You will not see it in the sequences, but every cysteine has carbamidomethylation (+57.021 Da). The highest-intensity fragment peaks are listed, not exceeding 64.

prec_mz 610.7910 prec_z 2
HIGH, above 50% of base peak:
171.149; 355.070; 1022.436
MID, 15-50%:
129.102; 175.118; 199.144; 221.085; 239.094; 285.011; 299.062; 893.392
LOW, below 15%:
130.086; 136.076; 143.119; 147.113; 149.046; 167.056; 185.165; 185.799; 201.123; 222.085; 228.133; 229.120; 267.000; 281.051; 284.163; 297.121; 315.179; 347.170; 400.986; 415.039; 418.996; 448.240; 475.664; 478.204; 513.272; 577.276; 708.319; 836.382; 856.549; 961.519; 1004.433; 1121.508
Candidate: VVEGGAMVMGDR, firm, 99%
Molecular formula: C49H85N15O17S2
Theoretical neutral mass: 1219.5689 Da
Precursor mass error: -1.2 ppm
Bonds covered: 9 of 11
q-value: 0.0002
Assignments:
y1 175.118
y3 347.170
y4 478.204
y5 577.276
y6 708.319
y8 836.382
y9 893.392
y10 1022.436
y11 1121.508
b2 199.144
b6 513.272
y10-H2O 1004.433
a2 171.149
internal VE-CO 201.123
internal VE 229.120

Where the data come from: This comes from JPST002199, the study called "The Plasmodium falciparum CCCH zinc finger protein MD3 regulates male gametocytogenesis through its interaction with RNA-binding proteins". The study asks how the CCCH zinc finger protein MD3 controls male gametocyte development in Plasmodium falciparum. Proximity labelling (BioID) of MD3 in gametocytes, followed by mass spectrometry of the biotinylated proteins, was used to map its interaction network. Conditions of this sample: organism: Plasmodium falciparum. Digestion was done with trypsin. Fragmentation was done with HCD.